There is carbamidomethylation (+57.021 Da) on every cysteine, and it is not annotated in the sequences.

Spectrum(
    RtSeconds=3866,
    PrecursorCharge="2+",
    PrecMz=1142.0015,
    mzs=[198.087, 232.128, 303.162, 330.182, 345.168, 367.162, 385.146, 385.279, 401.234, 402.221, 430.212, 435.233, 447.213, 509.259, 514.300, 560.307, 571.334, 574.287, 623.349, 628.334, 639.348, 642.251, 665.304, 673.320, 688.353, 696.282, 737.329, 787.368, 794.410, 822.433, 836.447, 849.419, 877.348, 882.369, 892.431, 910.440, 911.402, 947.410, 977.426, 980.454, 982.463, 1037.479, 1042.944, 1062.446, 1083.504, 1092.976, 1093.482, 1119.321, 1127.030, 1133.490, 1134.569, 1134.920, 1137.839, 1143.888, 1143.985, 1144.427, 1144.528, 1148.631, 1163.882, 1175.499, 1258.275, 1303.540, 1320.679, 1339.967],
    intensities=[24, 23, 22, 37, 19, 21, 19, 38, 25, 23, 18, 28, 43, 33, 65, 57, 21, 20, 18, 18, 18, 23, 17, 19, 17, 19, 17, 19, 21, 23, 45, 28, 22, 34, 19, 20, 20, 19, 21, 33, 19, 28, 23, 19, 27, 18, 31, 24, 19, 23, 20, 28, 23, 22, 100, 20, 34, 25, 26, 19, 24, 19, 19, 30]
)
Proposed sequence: VVMALGDYMGASCHACIGGTNV, probability 99%
PTMs: only the fixed ones; Elemental formula: C94H151N27O31S4; Theoretical neutral mass: 2281.9952 Da; Precursor error: -3.0 ppm; Neutral mass: 2281.988 Da; Specificity: one end was not made by the enzyme; Order not fixed by the main ion series: A4-L5, D7-Y8, S12-C16, G19-T20, N21-V22
What each peak is:
- 232.128: y2+
- 330.182: b3+
- 447.213: y5+
- 514.300: b5+
- 560.307: y6+
- 571.334: b6+
- 849.419: b8+
- 911.402: y9-NH3+
- 947.410: b18++
- 977.426: y19++
- 980.454: b9+
- 1037.479: b10+
- 1042.944: y20++
- 1133.490: p-NH3++
- 1175.499: y11+
- 1303.540: y13+

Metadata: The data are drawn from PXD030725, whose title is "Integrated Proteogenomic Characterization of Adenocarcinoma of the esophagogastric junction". This sample is of Homo sapiens origin. Conditions of this sample: material: esophagogastric junction tissue. Proteins were proteolysed with trypsin. Instrument: autoflex.